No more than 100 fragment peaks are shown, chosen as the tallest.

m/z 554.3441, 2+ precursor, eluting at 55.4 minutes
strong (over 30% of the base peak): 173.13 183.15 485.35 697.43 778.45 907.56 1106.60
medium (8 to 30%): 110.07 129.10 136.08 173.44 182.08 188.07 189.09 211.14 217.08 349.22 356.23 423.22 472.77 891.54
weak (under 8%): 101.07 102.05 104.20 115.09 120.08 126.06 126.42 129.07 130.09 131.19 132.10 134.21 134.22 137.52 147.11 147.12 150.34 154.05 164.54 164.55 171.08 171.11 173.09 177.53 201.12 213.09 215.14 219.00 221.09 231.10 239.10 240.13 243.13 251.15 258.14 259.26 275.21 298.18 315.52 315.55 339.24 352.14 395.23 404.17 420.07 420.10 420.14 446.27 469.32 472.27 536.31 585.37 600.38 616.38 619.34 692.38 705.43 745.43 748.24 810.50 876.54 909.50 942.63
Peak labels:
ion	m/z
y1	147.11
y2	275.21
y4	485.35
y6	697.43
y6^2	349.22
y7	810.50
y8	907.56
b2	201.12
b3	298.18
y1-H2O	129.10
y1-NH3	130.09
b9-NH3^2	472.77
a2	173.13
int PIK	339.24
int PLPD	423.22
Top candidate: SLPLPDPIKK [near certain, 99%]
PTMs: none; Molecular formula: C52H90N12O14; Theoretical neutral mass: 1106.6699 Da; Precursor mass error: +3.3 ppm; Explained intensity: 40%; Backbone bonds with an ion: 6 of 9; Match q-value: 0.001; Organism: Homo sapiens; Observed mass: 1106.674 Da; Residues whose order the peaks leave open: S1-L2, P5-D6, P7-I8

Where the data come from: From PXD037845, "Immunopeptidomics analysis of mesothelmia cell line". The sample under study is from Homo sapiens. Keep in mind that nobody digested this sample with a protease before measuring it. Instrument of acquisition: Orbitrap Fusion.